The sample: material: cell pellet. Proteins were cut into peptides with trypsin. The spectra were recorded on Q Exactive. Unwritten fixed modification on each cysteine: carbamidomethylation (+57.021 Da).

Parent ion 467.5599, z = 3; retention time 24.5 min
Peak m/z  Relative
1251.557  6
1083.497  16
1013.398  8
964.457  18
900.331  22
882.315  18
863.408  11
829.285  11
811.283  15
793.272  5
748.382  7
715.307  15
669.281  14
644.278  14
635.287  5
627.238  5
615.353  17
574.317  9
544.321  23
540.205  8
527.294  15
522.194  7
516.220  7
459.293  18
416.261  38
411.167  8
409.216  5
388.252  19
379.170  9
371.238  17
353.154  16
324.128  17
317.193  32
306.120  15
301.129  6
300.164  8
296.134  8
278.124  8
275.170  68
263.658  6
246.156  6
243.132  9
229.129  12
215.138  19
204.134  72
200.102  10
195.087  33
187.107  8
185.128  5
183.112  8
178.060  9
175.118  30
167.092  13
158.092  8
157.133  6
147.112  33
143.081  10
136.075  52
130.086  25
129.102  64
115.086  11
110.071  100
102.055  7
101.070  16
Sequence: IEGHTDSSDALAGK (confident, 99%)
Bond coverage: 10 of 13; Source protein: OmpA-like domain-containing protein (HMPREF9195_01566, A0AA87NPI7); Location: 160-173
Peaks accounted for:
mz,ion
147.112,y1+
204.134,y2+
275.170,y3+
388.252,y4+
459.293,y5+
574.317,y6+
748.382,y8+
863.408,y9+
964.457,y10+
243.132,b2+
129.102,y1-H2O+
130.086,y1-NH3+
187.107,y2-NH3+
1083.497,y11-H2O+
215.138,a2+
278.124,GHT-H2O internal
296.134,GHT internal
306.120,EGH-H2O internal
324.128,EGH internal
102.055,imm E
110.071,imm H
Likely co-fragmented peptide: SQHYQAAAQVAAR, charge 3, m/z 467.57; its peaks: y1+ 175.118, y2+ 246.156, y3+ 317.193, b3+ 353.154, y4+ 416.261, b4+ 516.220, y5+ 544.321, y6+ 615.353, b5+ 644.278